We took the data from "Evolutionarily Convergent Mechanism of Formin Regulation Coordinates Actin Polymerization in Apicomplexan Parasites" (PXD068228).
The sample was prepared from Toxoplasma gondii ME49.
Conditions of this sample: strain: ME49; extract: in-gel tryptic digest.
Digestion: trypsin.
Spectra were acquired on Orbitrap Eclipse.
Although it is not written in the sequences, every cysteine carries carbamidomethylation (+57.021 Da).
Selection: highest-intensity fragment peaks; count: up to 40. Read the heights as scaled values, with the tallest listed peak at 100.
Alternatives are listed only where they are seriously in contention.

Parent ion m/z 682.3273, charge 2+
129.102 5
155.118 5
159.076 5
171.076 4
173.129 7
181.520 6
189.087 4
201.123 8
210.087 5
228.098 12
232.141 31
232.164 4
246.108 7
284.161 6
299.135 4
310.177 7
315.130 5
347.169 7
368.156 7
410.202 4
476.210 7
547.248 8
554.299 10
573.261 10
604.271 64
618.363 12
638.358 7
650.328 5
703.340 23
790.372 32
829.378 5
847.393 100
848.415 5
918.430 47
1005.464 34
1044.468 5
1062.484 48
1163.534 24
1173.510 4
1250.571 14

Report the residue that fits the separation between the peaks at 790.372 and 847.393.
Gap: 57.021 | Match: glycine (G) | Residue mass: 57.021

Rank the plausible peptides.
LSTGSAGSVGAEDGR (confidence 0.99)

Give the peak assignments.
ion	m/z
internal-TG	159.076
internal-ST-H2O	171.076
a2	173.129
internal-ST	189.087
b2	201.123
internal-STG-H2O	228.098
y2	232.141
internal-STG	246.108
b3-H2O	284.161
y3	347.169
y4	476.210
y5	547.248
y13-H2O++	573.261
y6	604.271
y7	703.340
y8	790.372
y9-H2O	829.378
y9	847.393
y10	918.430
y11	1005.464
y12-H2O	1044.468
y12	1062.484
y13	1163.534
y14	1250.571

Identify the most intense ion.
m/z 847.393 is identified as y9, representing the last 9 residues (GSVGAEDGR), charge 1+.

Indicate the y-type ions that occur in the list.
y2, y3, y4, y5, y6, y7, y8, y9, y10, y11, y12, y13 and y14.

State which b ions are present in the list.
b2.

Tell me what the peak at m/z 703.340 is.
The peak at m/z 703.340 comes from y7, that is, the last 7 residues (VGAEDGR), charge 1+.